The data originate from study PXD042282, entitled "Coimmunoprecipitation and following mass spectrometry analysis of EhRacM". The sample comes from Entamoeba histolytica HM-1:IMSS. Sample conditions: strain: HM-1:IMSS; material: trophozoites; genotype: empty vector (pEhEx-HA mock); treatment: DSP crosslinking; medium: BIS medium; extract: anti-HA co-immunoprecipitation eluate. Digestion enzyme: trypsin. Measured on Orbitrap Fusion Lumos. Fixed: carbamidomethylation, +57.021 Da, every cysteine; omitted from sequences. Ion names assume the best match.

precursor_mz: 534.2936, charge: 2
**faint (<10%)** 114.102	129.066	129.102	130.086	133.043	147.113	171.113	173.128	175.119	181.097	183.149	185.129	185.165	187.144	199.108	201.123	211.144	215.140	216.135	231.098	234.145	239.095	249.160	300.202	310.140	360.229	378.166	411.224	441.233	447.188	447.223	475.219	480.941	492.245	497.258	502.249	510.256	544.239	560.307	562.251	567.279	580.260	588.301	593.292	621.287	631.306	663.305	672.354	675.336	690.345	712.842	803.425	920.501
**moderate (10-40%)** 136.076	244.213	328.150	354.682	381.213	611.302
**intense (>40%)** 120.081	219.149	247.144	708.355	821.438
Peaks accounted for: 147.11: y1+ +K; 234.15: y2+ +S; 381.21: y3+ +F; 510.26: y4+ +E; 611.30: y5+ +T; 708.36: y6+ +P; 354.68: y6++; 821.44: y7+ +L; 411.22: y7++; 920.50: y8+ +V; 247.14: b2+ +FV; 360.23: b3+ +L; 129.10: y1-H2O+; 130.09: y1-NH3+; 216.14: y2-H2O+; 492.25: y4-H2O+; 593.29: y5-H2O+; 690.35: y6-H2O+; 803.43: y7-H2O+; 219.15: a2+; 171.11: int(PT-CO); 181.10: int(PT-H2O); 183.15: int(LP-CO); 199.11: int(PT); 211.14: int(LP); 231.10: int(TE); 310.14: int(PTE-H2O); 328.15: int(PTE); 378.17: int(TEF); 441.23: int(LPTE); 475.22: int(PTEF); 562.25: int(PTEFS); 120.08: immonium F
Interpretation: FVLPTEFSK (confidence 0.99)
Chemical formula: C52H78N10O14
Precursor error: +2.6 ppm
Share of listed intensity explained: 86%
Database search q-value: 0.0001
Observed mass: 1066.573 Da
Stretches of unproven order: none